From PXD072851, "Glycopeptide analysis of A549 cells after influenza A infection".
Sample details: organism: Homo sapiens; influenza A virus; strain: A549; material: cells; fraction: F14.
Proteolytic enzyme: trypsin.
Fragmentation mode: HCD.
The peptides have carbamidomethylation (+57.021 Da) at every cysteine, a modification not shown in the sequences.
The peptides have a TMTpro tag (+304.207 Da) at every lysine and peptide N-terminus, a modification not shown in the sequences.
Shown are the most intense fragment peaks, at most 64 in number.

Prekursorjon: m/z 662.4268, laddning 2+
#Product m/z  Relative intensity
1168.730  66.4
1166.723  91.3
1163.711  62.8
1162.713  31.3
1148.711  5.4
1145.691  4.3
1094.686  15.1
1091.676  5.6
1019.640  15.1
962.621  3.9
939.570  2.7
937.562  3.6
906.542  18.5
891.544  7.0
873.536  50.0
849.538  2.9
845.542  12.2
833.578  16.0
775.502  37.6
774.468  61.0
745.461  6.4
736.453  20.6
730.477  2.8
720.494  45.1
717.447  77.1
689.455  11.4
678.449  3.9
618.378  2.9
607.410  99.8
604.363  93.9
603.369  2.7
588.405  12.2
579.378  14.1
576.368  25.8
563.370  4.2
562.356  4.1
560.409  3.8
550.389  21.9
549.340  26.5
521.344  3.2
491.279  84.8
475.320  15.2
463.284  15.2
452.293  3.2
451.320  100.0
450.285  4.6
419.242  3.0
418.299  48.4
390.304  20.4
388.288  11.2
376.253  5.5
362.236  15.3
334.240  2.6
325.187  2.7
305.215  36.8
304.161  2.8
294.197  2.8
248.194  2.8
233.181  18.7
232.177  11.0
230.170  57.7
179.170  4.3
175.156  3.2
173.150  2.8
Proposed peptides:
1. GEIIGVK (98%)
Chemical formula: C48[13C]14H108N10[15N]4O16
Theoretical neutral mass: 1322.8419 Da
Precursor error: -2.1 ppm
Share of listed intensity explained: 53%
Cleavages seen: 6 of 6
Organism: Homo sapiens
Observed mass: 1322.839 Da
Residues the ladder does not order: none
Peak labels: 451.320 [y1], 550.389 [y2], 607.410 [y3], 720.494 [y4], 833.578 [y5], 962.621 [y6], 362.236 [b1], 491.279 [b2], 604.363 [b3], 717.447 [b4], 774.468 [b5], 873.536 [b6], 334.240 [a1], 463.284 [a2], 576.368 [a3], 689.455 [a4], 845.542 [a6], 305.215 [cleaved tag]